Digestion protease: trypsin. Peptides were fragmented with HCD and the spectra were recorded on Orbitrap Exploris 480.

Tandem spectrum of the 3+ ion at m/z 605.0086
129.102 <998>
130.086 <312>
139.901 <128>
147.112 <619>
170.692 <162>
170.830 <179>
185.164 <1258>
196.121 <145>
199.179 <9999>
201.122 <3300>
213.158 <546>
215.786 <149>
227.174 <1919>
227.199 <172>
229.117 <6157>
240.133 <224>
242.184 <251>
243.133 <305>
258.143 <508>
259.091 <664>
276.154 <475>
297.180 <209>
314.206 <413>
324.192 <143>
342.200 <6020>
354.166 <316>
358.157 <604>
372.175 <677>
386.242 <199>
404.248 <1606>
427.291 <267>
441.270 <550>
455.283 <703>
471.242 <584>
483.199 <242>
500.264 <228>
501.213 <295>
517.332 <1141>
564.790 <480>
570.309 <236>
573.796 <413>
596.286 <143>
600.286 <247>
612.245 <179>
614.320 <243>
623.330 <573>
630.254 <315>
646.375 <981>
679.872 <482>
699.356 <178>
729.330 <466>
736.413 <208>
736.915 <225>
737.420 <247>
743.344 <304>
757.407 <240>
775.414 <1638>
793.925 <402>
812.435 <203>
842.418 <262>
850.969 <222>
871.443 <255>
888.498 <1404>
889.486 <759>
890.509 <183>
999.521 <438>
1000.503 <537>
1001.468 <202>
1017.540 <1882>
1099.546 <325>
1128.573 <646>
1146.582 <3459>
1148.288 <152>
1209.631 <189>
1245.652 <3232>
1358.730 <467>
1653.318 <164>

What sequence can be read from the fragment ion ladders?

The precursor appears at m/z 605.0086 with charge 3+; its neutral mass is 1812.004 Da.

y ladder (C-terminus first), start = water + proton (19.018):
y1 147.112: +128.094 = K
y2 276.154: +129.042 = E
y3 404.248: +128.094 = K
y4 517.332: +113.084 = L/I
y5 646.375: +129.043 = E
y6 775.414: +129.039 = E
y7 888.498: +113.084 = L/I
y8 1017.540: +129.042 = E
y9 1146.582: +129.042 = E
y10 1245.652: +99.070 = V
y11 1358.730: +113.078 = L/I
Mass difference, last y ion to MH+: 454.28 = a gap (residues unknown)

b ladder, read from the N-terminal end, beginning with a proton (1.007):
b2 227.174: +226.167 = perhaps L/I + L/I
b3 342.200: +115.026 = D
b4 455.283: +113.083 = L/I

Result: <gap 226.167>DLLVEELEELKEK, incomplete where a mass is shown. I and L are not distinguished.

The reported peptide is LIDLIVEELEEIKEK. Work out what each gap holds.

Gap 226.167 -> LI (226.168)
The whole peptide comes to 1812.013 Da, against 1812.004 measured.

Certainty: 0.99
Annotated peaks: y1-H2O (129.102), y1-NH3 (130.086), y1 (147.112), int. IV-CO (185.164), a2 (199.179), int. ID-CO (201.122), int. IV (213.158), b2 (227.174), int. ID (229.117), int. IK (242.184), int. EL (243.133), y2-H2O (258.143), int. EE (259.091), y2 (276.154), a3 (314.206), b3-H2O (324.192), b3 (342.200), int. EEL-H2O (354.166), int. VEE (358.157), int. EEL (372.175), y3-H2O (386.242), y3 (404.248), a4 (427.291), int. DLIV (441.270), b4 (455.283), int. IVEE (471.242), y8-H2O++ (500.264), int. EELE (501.213), y4 (517.332), y9-H2O++ (564.790), y9++ (573.796), y10-H2O++ (614.320), y10++ (623.330), y5 (646.375), y11++ (679.872), y12++ (736.413), y12++ isotope (736.915), y12++ 2nd isotope (737.420), y6-H2O (757.407), y6 (775.414), y13++ (793.925), y7 (888.498), y8-H2O (999.521), y8 (1017.540), y9-H2O (1128.573), y9 (1146.582), y10 (1245.652), y11 (1358.730)